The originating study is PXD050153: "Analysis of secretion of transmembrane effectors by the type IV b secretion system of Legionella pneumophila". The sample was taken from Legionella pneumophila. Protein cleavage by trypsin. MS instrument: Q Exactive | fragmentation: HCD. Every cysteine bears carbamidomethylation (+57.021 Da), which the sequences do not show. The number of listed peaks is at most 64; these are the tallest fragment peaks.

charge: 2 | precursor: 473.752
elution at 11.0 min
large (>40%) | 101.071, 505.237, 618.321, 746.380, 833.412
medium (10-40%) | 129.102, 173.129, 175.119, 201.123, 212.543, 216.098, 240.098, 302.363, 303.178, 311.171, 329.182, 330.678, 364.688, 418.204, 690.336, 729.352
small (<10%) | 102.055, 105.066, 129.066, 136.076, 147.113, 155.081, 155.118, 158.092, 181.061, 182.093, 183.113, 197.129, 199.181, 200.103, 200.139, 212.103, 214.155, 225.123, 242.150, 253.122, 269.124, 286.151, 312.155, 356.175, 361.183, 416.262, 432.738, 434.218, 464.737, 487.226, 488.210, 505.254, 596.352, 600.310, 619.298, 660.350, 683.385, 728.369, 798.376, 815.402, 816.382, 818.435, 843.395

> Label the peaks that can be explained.
y1 (175.119), y3 (361.183), y4 (418.204), y5 (505.237), y5^2+ (253.122), y6 (618.321), y7 (746.380), y8 (833.412), b2 (201.123), b3 (329.182), y1-NH3 (158.092), y2-H2O (286.151), y5-H2O (487.226), y5-NH3 (488.210), y6-H2O (600.310), y7-H2O (728.369), y7-NH3 (729.352), y7-H2O^2+ (364.688), y8-H2O (815.402), y8-NH3 (816.382), b2-H2O (183.113), b3-H2O (311.171), b3-NH3 (312.155), a2 (173.129), internal-QL-CO (214.155), internal-SQ (216.098), internal-QL (242.150), immonium Q (101.071), immonium E (102.055)

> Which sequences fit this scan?
ISQLSGGER (0.99)

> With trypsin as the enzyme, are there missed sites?
There are none.

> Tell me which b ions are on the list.
b2 and b3.

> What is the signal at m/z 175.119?
That peak, m/z 175.119, is y1: the last residue (R), charge 1+.

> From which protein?
Energy-dependent translational throttle protein EttA (ettA, A0A378K2R6), residues 444 to 452.